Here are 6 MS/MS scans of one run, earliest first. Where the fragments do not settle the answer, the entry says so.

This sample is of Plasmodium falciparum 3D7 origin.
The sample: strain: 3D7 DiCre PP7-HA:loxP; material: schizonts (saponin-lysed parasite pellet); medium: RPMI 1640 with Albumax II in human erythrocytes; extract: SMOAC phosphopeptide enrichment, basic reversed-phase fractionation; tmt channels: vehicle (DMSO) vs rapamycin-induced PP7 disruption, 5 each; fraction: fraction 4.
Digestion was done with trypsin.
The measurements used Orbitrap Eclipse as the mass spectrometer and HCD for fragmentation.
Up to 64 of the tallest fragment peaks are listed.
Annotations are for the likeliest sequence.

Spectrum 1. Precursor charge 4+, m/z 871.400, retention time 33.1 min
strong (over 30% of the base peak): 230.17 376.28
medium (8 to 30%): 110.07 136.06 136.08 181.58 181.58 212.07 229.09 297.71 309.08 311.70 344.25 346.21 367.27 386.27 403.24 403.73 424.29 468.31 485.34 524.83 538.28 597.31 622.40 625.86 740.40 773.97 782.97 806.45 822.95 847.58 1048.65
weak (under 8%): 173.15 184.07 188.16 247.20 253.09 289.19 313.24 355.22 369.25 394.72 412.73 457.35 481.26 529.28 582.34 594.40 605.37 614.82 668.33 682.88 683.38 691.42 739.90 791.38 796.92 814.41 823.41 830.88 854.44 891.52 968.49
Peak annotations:
y1 +K(+229.16) 376.28
y2(2+) +K(+229.16) 367.27
y3 +N 847.58
y3(2+) 424.29
y5 +SN 1048.65
y5(2+) 524.83
y6(2+) +D 582.34
y7(2+) +S 625.86
y8(2+) +N 682.88
y9(2+) +N 739.90
y10(2+) +N 796.92
b1 +(+229.16)-R 386.27
b2 +V 485.34
b3 +H 622.40
b3(2+) 311.70
b17(3+) 773.97
b2-NH3 468.31
b3-NH3 605.37
b4-H3PO4 691.42
b4-H3PO4(2+) 346.21
b5-H3PO4(2+) 403.24
a2 457.35
a3 594.40
internal-NN 229.09
immonium H 110.07
immonium Y 136.08
tag ion 230.17
y8(2+) iso1 683.38
y9(2+) iso1 740.40
Proposed peptides:
#1 (+229.16)-RVHS(+79.97)NSS(+79.97)NYNNNNNNNSDSNNK(+229.16)K(+229.16) (unlikely, 30%)
#2 (+229.16)-RVHS(+79.97)NS(+79.97)SNYNNNNNNNSDSNNK(+229.16)K(+229.16) (unlikely, 25%)
#3 (+229.16)-RVHS(+79.97)NSSNY(+79.97)NNNNNNNSDSNNK(+229.16)K(+229.16) (unlikely, 25%)
#4 (+229.16)-RVHSNS(+79.97)S(+79.97)NYNNNNNNNSDSNNK(+229.16)K(+229.16) (unlikely, 5%)
Source protein: histone acetyltransferase (PF3D7_0823300, Q8IB67)

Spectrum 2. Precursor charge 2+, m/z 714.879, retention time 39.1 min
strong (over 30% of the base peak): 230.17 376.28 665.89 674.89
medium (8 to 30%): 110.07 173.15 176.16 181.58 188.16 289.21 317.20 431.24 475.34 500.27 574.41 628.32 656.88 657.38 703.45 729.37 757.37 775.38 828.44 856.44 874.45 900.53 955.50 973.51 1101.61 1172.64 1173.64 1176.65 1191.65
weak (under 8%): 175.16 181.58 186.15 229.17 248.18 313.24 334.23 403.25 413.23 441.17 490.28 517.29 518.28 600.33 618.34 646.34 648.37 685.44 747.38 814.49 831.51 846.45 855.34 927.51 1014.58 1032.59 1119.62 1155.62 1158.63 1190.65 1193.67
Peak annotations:
y1 +K(+229.16) 376.28
y2 +V 475.34
y3 +V 574.41
y4 +E 703.45
y5 +Q 831.51
b1 +(+229.16)-S 317.20
b2 +N 431.24
b5 +S(+79.97)QE 855.34
y4-H2O 685.44
y5-NH3 814.49
y6-H3PO4 900.53
y7-H3PO4 1014.58
b2-H2O 413.23
b3-H3PO4 500.27
b4-H3PO4 628.32
b5-H3PO4 757.37
b6-H3PO4 856.44
b7-H3PO4 955.50
a1 289.21
a2 403.25
prec-H3PO4(2+) 665.89
tag ion 230.17
Proposed peptides:
#1 (+229.16)-SNS(+79.97)QEVVK(+229.16) (confident, 99%)
Matched intensity: 56% | Source protein: Probable cytosolic iron-sulfur protein assembly protein CIAO1 homolog (PF3D7_1209400, Q8I5V5)

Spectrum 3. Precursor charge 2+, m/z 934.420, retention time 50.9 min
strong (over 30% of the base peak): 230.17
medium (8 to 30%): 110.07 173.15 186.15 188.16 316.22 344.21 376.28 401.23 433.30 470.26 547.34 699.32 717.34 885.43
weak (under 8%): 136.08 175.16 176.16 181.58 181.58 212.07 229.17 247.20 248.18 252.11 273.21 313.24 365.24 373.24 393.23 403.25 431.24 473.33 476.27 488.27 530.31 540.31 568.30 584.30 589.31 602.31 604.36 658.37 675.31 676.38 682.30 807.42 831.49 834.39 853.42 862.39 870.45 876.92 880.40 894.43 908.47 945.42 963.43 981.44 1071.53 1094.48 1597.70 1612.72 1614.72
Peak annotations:
y1 +K(+229.16) 376.28
y2 +G 433.30
y3 +N 547.34
y4 +E 676.38
y5 +M 807.42
y6 +T 908.47
y7 +Y 1071.53
b1 +(+229.16)-N 344.21
b2 +G 401.23
y3-NH3 530.31
y4-H2O 658.37
b3-H3PO4 470.26
b4-H3PO4 584.30
b5-H3PO4 699.32
b6-H3PO4 862.39
b7-H3PO4 963.43
b8-H3PO4 1094.48
a1 316.22
a2 373.24
prec-H3PO4(2+) 885.43
immonium Y 136.08
tag ion 230.17
Proposed peptides:
#1 (+229.16)-NGS(+79.97)NDYTMENGK(+229.16) (probable, 90%)
#2 (+229.16)-NGSNDYT(+79.97)MENGK(+229.16) (unlikely, 10%)
Matched intensity: 59% | Source protein: Uncharacterized protein (PF3D7_0710200, Q8IBY8)

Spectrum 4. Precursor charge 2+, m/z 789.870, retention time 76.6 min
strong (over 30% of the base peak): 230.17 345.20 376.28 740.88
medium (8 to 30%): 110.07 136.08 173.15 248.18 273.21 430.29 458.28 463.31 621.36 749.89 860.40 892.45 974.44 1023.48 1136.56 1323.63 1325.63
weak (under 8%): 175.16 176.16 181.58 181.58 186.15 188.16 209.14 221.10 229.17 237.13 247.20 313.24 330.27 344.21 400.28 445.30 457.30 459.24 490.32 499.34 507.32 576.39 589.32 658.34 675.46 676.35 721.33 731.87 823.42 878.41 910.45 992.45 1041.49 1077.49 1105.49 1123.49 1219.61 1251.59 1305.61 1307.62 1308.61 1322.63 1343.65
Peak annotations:
y1 +K(+229.16) 376.28
y2 +M 507.32
y3 +N 621.36
y5 +SD 823.42
b1 +(+229.16)-D 345.20
b2 +I 458.28
b3 +M 589.32
y7-H3PO4 1023.48
y8-H3PO4 1136.56
b4-H3PO4 658.34
b6-H3PO4 860.40
b7-H3PO4 974.44
b8-H3PO4 1105.49
a2 430.29
prec-H3PO4(2+) 740.88
tag ion 230.17
Proposed peptides:
#1 (+229.16)-DIMS(+79.97)SDNMK(+229.16) (likely, 75%)
#2 (+229.16)-DIMSS(+79.97)DNMK(+229.16) (unlikely, 20%)
Source protein: Uncharacterized protein (PF3D7_0529800, Q8I3H0)

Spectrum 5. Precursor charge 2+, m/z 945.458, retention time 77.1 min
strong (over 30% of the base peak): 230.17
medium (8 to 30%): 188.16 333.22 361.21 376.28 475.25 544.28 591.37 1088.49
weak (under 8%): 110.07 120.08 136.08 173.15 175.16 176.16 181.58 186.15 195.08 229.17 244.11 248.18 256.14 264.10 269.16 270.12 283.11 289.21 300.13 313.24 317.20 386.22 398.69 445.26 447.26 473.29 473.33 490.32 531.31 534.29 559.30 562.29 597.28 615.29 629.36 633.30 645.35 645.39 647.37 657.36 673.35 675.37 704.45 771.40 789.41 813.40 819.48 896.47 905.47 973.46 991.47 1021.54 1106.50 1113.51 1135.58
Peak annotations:
y1 +K(+229.16) 376.28
y2 +N 490.32
y3 +T 591.37
y4 +I 704.45
y5 +D 819.48
y7 +SD 1021.54
y8 +N 1135.58
b1 +(+229.16)-M 361.21
b2 +N 475.25
y2-NH3 473.29
b3-H3PO4 544.28
b4-H3PO4 657.36
b5-H3PO4 771.40
b7-H3PO4 973.46
b8-H3PO4 1088.49
a1 333.22
a2 447.26
prec-H3PO4(2+) 896.47
tag ion 230.17
Proposed peptides:
#1 (+229.16)-MNS(+79.97)INSDDITNK(+229.16) (likely, 75%)
#2 (+229.16)-MNSINS(+79.97)DDITNK(+229.16) (unlikely, 25%)
Source protein: Uncharacterized protein (PF3D7_1221300, Q8I5K0)

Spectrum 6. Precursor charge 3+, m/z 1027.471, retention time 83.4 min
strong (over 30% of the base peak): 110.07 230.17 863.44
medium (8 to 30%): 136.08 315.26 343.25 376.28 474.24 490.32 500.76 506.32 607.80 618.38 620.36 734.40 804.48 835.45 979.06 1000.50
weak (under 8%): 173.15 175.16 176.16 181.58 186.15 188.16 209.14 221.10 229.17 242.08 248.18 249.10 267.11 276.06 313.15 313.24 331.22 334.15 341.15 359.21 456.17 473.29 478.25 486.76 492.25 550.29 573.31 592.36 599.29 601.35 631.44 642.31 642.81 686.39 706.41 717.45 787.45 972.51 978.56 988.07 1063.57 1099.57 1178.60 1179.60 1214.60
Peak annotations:
y1 +K(+229.16) 376.28
y2 +N 490.32
y3 +Q 618.38
y4 +V 717.45
y5 +S 804.48
y7 +C(+57.02)V 1063.57
y8 +D 1178.60
b1 +(+229.16)-L 343.25
b2 +Y 506.32
b3 +N 620.36
b4 +N 734.40
b5 +E 863.44
b6 +H 1000.50
b6(2+) 500.76
b7 +V 1099.57
b7(2+) 550.29
b8 +D 1214.60
b8(2+) 607.80
y2-NH3 473.29
y3-NH3 601.35
y5-NH3 787.45
b6-NH3(2+) 492.25
b8-NH3(2+) 599.29
b9-H3PO4(2+) 642.31
a1 315.26
a3 592.36
a4 706.41
a5 835.45
a6 972.51
internal-EH-H2O 249.10
internal-EH 267.11
internal-DC(+57.02) 276.06
immonium H 110.07
immonium Y 136.08
tag ion 230.17
b9-H3PO4(2+) iso1 642.81
y8 iso1 1179.60
Proposed peptides:
#1 (+229.16)-LYNNEHVDS(+79.97)YDSGVDC(+57.02)VSVQNK(+229.16) (likely, 80%)
#2 (+229.16)-LYNNEHVDSY(+79.97)DSGVDC(+57.02)VSVQNK(+229.16) (unlikely, 10%)
#3 (+229.16)-LYNNEHVDSYDS(+79.97)GVDC(+57.02)VSVQNK(+229.16) (unlikely, 5%)
Source protein: Polyadenylate-binding protein-interacting protein 1, putative (PF3D7_1107300, Q8IIS9)